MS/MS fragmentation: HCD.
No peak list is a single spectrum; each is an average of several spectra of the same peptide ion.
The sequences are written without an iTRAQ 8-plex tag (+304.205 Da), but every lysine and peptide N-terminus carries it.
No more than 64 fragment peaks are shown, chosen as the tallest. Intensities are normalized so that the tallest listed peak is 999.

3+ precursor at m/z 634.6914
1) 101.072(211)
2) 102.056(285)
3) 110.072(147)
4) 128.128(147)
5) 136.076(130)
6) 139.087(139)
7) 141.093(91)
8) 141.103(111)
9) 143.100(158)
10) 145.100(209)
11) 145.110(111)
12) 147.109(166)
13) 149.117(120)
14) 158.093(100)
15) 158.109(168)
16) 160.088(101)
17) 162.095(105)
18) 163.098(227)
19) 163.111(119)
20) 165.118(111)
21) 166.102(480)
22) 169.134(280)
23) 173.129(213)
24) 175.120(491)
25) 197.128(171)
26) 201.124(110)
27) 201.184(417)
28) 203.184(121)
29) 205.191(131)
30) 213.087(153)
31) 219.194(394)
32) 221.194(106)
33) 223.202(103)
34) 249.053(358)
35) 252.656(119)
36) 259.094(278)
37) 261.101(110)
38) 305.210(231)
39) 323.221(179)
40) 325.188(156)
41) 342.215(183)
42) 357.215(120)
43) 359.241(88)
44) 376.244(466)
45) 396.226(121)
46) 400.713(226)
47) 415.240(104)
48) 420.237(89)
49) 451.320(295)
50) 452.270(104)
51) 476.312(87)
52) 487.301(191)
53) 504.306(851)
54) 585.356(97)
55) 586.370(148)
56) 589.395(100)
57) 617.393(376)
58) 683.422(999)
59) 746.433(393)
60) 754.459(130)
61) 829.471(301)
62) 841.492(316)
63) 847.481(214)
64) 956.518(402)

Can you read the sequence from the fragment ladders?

Precursor at m/z 634.6914 and 3+, hence neutral mass 1901.052 Da.

y series from the C-terminal end, starting value H2O + H+ (19.018):
y1 175.120: +156.102 = R
y3 359.241: +184.121 = a gap that may be A + L/I (this step gives no order)
y4 487.301: +128.060 = Q
y5 586.370: +99.069 = V
y6 683.422: +97.052 = P
y7 754.459: +71.037 = A
y8 841.492: +87.033 = S
y9 956.518: +115.026 = D
Subtract the last y ion from the whole peptide (MH+): 945.54 = a gap of unknown composition

For the b series, read from the N-terminus and start from a proton (1.007):
b2 504.306: +503.299 = a gap that may be A + Q, after taking off the terminal +304.21 (this step gives no order)
b3 617.393: +113.087 = L/I
b4 746.433: +129.040 = E
b5 847.481: +101.048 = T

Across the two ladders, b 847.481 to the complement of y 956.518: 99.07 = V

From these steps alone: (503.299 Da)LETVDSAPVQ(184.121 Da)R. Read L as L or I.

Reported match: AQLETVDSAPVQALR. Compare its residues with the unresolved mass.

503.299 = [+304.2054]-AQ (calculated 503.301)
184.121 = AL (calculated 184.121)
The peptide's calculated mass is 1901.052 Da.

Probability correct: 0.99
Ions assigned:
175.120  y1
359.241  y3
487.301  y4
586.370  y5
683.422  y6
342.215  y6 2+
754.459  y7
841.492  y8
956.518  y9
504.306  b2
617.393  b3
746.433  b4
847.481  b5
158.093  y1-NH3
829.471  b5-H2O
476.312  a2
589.395  a3
169.134  int(PV-CO)
173.129  int(TV-CO)
197.128  int(PV)
201.124  int(TV)
325.188  int(PVQ)
396.226  int(APVQ)
101.072  imm Q
102.056  imm E
305.210  whole tag